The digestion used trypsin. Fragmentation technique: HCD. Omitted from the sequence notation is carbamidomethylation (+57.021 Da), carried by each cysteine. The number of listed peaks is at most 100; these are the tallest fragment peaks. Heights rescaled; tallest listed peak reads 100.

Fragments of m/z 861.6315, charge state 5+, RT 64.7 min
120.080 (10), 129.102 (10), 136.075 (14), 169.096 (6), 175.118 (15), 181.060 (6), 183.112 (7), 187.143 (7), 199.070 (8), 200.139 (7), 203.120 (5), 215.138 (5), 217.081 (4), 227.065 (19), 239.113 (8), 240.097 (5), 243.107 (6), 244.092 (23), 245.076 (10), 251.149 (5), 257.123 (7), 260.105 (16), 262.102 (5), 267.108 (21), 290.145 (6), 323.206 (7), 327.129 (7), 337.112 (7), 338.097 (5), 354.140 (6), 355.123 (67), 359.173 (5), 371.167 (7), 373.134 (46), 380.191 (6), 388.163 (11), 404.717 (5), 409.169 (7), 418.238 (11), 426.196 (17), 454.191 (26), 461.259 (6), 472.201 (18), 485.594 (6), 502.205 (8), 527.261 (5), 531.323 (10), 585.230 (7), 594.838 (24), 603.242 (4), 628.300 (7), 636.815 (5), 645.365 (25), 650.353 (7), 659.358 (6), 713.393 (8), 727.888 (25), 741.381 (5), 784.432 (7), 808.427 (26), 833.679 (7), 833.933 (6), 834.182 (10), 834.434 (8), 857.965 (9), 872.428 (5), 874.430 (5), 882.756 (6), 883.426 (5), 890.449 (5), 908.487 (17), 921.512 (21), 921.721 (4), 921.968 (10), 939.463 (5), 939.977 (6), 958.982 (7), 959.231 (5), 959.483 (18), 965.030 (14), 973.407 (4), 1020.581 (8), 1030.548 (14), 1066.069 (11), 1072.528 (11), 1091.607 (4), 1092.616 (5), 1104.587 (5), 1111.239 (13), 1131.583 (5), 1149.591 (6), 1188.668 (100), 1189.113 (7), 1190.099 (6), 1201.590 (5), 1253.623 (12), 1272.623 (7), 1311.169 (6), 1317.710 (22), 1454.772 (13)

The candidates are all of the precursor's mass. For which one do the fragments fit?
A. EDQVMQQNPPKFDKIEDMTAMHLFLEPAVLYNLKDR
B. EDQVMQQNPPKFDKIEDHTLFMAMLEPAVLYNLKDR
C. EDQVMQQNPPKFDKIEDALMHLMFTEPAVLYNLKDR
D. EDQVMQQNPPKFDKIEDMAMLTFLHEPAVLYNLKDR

D (EDQVMQQNPPKFDKIEDMAMLTFLHEPAVLYNLKDR). How many b and y ions does each candidate match? 25 for A, 24 for B, 24 for C and 32 for D.

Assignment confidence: very strong
Peak labels:
120.080: immonium F
136.075: immonium Y
169.096: internal-PA
175.118: y1
187.143: internal-LT-CO
215.138: internal-LT
217.081: a2
227.065: b2-H2O
239.113: internal-HE-CO
243.107: internal-QN
244.092: internal-DQ
245.076: b2
251.149: internal-LH
257.123: internal-QQ
260.105: internal-MQ
267.108: internal-HE
290.145: y2
323.206: internal-PPK
355.123: b3-H2O
359.173: internal-QVM
371.167: internal-QQN
373.134: b3
380.191: internal-LHE
388.163: internal-MQQ
404.717: y6(2+)
418.238: y3
454.191: b4-H2O
461.259: y7(2+)
472.201: b4
485.594: y12(3+)
502.205: internal-MQQN
527.261: internal-FLHE
531.323: y4
585.230: b5-H2O
594.838: y10(2+)
603.242: b5
645.365: y5
650.353: y11-H2O(2+)
659.358: y11(2+)
713.393: internal-PPKFDK
727.888: y12(2+)
784.432: y13(2+)
808.427: y6
857.965: y14(2+)
908.487: y15(2+)
921.512: y7
965.030: y16(2+)
973.407: b8
1020.581: y8
1030.548: y17(2+)
1066.069: y18(2+)
1091.607: y9
1092.616: y9 iso1
1111.239: y28(3+)
1131.583: y19(2+)
1188.668: y10
1253.623: y21(2+)
1317.710: y11
1454.772: y12